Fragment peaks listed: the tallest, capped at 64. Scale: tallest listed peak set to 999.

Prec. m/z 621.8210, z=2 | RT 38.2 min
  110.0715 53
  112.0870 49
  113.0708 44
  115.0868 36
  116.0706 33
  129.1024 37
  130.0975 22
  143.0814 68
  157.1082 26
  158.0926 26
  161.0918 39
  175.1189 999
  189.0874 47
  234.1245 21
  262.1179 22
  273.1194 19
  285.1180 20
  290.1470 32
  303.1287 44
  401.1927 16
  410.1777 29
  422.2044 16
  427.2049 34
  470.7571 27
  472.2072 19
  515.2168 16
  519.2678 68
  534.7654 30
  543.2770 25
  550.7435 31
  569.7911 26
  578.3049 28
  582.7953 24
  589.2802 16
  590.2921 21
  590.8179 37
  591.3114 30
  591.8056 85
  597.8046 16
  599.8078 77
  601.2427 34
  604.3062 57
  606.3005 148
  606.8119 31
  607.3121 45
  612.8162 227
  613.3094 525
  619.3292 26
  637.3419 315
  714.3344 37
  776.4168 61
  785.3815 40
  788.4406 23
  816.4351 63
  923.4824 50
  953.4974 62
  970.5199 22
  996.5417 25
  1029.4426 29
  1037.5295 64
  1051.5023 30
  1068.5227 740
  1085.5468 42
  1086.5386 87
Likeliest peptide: STNFRPLHDR
Confidence: 0.99
Also possible: nothing close
Modified residues: none; Formula: C53H83N19O16; Theoretical neutral mass: 1241.6265 Da; Cleavages seen: 7 of 9; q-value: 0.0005; Taxon: Rhizobium leguminosarum; Specificity: one end was not made by the enzyme
Explained peaks: y1 +R = 175.1189; y2 +D = 290.1470; y3 +H = 427.2049; y5 +PL = 637.3419; y7^2 +FR = 470.7571; y9^2 +TN = 578.3049; b2 +ST = 189.0874; b3 +N = 303.1287; b5 +FR = 606.3005; b7 +PL = 816.4351; b8 +H = 953.4974; b9 +D = 1068.5227; b9^2 = 534.7654; y1-H2O = 157.1082; y1-NH3 = 158.0926; y2-NH3 = 273.1194; y3-NH3 = 410.1777; y5-H2O = 619.3292; y6-NH3 = 776.4168; y7-NH3 = 923.4824; y8-NH3 = 1037.5295; y8-NH3^2 = 519.2678; y9-NH3^2 = 569.7911; b3-H2O = 285.1180; b9-NH3 = 1051.5023; a2 = 161.0918; a7 = 788.4406; prec-H2O^2 = 612.8162; prec-NH3^2 = 613.3094; internal NF-CO = 234.1245; internal NF = 262.1179; Imm-H = 110.0715; Imm-R-NH3 = 112.0870

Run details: enzyme=trypsin. MS/MS on Orbitrap Exploris 480, fragmentation by HCD.